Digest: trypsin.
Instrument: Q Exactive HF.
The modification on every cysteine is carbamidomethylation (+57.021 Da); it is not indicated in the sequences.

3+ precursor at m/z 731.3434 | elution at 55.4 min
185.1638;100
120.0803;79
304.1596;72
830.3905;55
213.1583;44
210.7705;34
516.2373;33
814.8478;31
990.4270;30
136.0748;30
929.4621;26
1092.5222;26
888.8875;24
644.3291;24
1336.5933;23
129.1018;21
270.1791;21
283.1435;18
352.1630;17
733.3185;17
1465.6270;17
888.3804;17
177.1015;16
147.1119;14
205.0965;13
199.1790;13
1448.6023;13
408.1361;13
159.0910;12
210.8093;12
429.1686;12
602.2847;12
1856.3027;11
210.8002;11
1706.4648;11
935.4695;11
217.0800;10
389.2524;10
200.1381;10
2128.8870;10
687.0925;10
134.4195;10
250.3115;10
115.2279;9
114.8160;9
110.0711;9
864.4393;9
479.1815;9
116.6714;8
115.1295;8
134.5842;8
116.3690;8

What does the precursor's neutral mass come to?
2191.008 Da, from (m/z − 1.00728) × 3.

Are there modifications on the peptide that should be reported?
No, there is none to report.

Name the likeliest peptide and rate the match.
LVGFFYEDEYVGEKPDER (99%)

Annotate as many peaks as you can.
y2 at 304.1596, y4 at 516.2373, y5 at 644.3291, y7 at 830.3905, y8 at 929.4621, y9 at 1092.5222, y11 at 1336.5933, y12 at 1465.6270, y12++ at 733.3185, y13++ at 814.8478, y14++ at 888.3804, y16++ at 990.4270, b2 at 213.1583, b3 at 270.1791, y10-H2O++ at 602.2847, y12-NH3 at 1448.6023, a2 at 185.1638, int GF-CO at 177.1015, int GF at 205.0965, int GFF at 352.1630, int YED at 408.1361, imm(F) at 120.0803, imm(Y) at 136.0748, y14++ isotope at 888.8875